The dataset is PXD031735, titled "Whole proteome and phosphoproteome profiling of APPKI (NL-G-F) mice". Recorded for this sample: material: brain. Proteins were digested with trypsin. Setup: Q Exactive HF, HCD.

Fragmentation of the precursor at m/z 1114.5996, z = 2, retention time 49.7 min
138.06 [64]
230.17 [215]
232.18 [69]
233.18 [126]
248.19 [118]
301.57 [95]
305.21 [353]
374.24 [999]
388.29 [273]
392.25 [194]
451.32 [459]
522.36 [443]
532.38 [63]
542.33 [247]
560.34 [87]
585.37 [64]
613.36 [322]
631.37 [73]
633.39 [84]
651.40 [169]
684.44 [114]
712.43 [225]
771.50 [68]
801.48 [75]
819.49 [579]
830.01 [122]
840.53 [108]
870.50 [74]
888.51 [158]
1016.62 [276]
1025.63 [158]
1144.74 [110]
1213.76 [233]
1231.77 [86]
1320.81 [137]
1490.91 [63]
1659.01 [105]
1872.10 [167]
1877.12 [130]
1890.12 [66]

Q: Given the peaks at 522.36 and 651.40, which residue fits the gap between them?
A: The gap amounts to 129.04; the matching residue is glutamate (E) at residue mass 129.04.

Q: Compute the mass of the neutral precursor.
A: That works out to 2227.185 Da: (m/z − 1.00728) × 2.

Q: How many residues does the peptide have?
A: The peptide has 12 residues.

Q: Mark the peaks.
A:
whole tag: 305.21
y1: 451.32
y2: 522.36
VK(tmtpro) internal: 532.38
b3-H3PO4: 542.33
b4-H3PO4: 613.36
y3-H2O: 633.39
y3: 651.40
b5-H3PO4: 712.43
PAAVK(tmtpro) internal: 771.50
y5-H2O: 801.48
y5: 819.49
y11-H3PO4++: 830.01
y6-H3PO4: 888.51
b6-H3PO4: 1144.74
y7-H3PO4: 1320.81
y9-H3PO4: 1490.91
y11-H3PO4: 1659.01

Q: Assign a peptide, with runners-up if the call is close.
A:
  (tmtpro)-S(ph)PAAVK(tmtpro)S(ph)PAEAK(tmtpro), probability 0.99